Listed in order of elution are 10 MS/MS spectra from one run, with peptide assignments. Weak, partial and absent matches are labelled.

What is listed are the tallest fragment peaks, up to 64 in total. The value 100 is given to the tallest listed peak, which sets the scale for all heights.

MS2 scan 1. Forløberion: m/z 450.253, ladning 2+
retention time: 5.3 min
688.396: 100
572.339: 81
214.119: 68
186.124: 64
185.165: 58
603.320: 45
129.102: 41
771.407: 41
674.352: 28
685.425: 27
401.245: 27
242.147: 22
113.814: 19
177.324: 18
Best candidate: KPAPEMVK
ID confidence: 90%
Competing matches: -
Modified residues: none
From protein: Acyl-CoA dehydrogenase (CPZ25_000965, A0A4V1GLI8)
Species: Eubacterium maltosivorans
Matched peaks: 129.102 = y1-H2O; 603.320 = y5; 674.352 = y6; 771.407 = y7

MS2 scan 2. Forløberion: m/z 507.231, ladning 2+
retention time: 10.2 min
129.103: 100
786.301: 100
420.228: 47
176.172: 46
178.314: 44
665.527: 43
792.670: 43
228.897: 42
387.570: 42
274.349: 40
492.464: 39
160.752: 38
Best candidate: KVCEFCER
ID confidence: 55%
Competing matches: -
Matched peaks: 786.301 = y6

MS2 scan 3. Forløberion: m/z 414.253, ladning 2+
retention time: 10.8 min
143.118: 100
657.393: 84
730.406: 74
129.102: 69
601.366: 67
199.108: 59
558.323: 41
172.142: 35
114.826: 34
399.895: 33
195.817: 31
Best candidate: GIVSPVAGK
ID confidence: 85%
Competing matches: -
Modified residues: none
From protein: Phosphate butyryltransferase (CPZ25_010200, A0A4P9CAF0)
Species: Eubacterium maltosivorans
Matched peaks: 129.102 = y1-H2O; 143.118 = a2; 558.323 = y6; 657.393 = y7

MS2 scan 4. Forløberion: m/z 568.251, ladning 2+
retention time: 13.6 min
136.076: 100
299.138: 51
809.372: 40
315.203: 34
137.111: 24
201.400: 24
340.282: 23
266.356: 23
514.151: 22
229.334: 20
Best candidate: YYDYTDPAK
ID confidence: 70%
Competing matches: -
Matched peaks: 136.076 = immonium Y; 299.138 = a2; 315.203 = y3; 809.372 = y7

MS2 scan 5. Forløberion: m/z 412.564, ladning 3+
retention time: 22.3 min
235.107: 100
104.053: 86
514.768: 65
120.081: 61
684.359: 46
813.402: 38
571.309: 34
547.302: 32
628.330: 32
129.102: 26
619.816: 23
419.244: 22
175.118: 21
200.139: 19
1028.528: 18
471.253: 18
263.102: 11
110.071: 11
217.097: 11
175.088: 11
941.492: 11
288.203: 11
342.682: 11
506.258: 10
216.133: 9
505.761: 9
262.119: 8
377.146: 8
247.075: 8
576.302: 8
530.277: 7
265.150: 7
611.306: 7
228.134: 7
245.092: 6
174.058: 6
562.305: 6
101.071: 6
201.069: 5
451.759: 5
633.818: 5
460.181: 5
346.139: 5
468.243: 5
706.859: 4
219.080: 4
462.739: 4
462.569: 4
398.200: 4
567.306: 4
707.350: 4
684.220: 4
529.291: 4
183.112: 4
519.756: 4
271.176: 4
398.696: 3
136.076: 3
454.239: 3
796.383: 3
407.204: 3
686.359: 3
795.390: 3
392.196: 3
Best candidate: no confident match
Several fragments fit a peptide of similar m/z: MDFNLSKEHQMLR [z=4] - 175.118 = y1; 247.075 = b2; 288.203 = y2; 419.244 = y3; 547.302 = y4; 684.359 = y5; 813.402 = y6; 1028.528 = y8

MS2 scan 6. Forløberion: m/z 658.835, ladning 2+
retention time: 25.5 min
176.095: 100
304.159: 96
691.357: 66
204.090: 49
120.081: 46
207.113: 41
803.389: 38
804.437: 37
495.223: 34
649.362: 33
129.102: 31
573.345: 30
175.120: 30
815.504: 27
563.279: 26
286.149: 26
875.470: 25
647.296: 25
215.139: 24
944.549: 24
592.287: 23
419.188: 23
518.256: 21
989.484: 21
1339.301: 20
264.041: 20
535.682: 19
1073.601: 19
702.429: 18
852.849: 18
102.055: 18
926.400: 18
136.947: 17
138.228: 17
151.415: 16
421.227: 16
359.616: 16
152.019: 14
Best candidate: EPTNAIVNSICR
ID confidence: 90%
Competing matches: -
Modified residues: none
From protein: XRE family transcriptional regulator (CPZ25_005775, A0A4P9C639)
Species: Eubacterium maltosivorans
Matched peaks: 102.055 = a1; 175.120 = y1; 495.223 = b5-H2O; 592.287 = y5; 691.357 = y6; 804.437 = y7; 875.470 = y8

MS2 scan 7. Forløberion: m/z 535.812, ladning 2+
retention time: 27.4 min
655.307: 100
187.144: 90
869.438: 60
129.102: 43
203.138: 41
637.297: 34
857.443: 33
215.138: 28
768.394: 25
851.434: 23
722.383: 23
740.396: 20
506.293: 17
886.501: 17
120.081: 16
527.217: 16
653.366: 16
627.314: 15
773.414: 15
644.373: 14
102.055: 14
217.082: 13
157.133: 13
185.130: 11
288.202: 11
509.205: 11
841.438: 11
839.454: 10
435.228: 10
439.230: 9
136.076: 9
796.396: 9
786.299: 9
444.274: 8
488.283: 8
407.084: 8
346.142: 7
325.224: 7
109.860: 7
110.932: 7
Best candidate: ALLEIENIR
ID confidence: 75%
Competing matches: -
Matched peaks: 102.055 = immonium E; 157.133 = a2; 185.130 = b2; 288.202 = y2; 644.373 = y5; 773.414 = y6; 886.501 = y7
Looks chimeric with: TIKYFSELA [z=2] - 203.138 = y2; 215.138 = b2; 653.366 = b5; 740.396 = b6; 857.443 = y7; 869.438 = b7

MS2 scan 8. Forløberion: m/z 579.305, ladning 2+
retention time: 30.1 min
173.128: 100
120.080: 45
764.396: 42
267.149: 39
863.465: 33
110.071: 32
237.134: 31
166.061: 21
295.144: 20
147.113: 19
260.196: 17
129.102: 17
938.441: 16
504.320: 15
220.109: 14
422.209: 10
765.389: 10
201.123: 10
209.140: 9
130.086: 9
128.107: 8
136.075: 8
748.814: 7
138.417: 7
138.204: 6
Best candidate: FFVSALASGMK
ID confidence: 90%
Competing matches: -
Modified residues: none
From protein: DUF1490 domain-containing protein (CPZ25_006120, A0A4P9C696)
Species: Eubacterium maltosivorans
Matched peaks: 120.080 = immonium F; 129.102 = y1-H2O; 130.086 = y1-NH3; 147.113 = y1; 267.149 = a2; 295.144 = b2; 422.209 = y4; 764.396 = y8; 863.465 = y9

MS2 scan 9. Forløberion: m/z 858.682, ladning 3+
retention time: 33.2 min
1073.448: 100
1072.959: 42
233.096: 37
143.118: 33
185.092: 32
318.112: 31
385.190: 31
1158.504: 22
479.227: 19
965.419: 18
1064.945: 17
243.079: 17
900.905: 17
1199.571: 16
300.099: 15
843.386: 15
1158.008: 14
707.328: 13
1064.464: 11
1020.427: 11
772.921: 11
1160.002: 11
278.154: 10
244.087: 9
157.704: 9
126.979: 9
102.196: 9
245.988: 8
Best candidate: not identified

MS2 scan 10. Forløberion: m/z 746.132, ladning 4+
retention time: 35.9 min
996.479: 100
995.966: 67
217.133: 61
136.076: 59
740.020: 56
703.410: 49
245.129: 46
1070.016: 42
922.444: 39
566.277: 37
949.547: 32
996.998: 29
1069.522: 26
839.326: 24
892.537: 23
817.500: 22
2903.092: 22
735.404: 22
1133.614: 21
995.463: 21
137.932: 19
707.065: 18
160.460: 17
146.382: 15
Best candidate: no peptide assigned

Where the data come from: In terms of species, the sample is from Eubacterium maltosivorans. Eubacterium maltosivorans, a human gut bacterium, was grown on different quaternary amines (carnitine, choline, betaine) and a further condition to identify proteins such as trimethylamine methyltransferases and bacterial microcompartment proteins involved in their degradation. Each condition was done in two biological replicates and analysed by shotgun proteomics. Experimental condition: material: cells; medium: basal medium with 2.5 g/L peptone and 2.5 g/L yeast extract; treatment: carnitine; dose: 20 mM; time: late exponential phase. Proteolysis was carried out with trypsin. Setup: Orbitrap Exploris 480, HCD.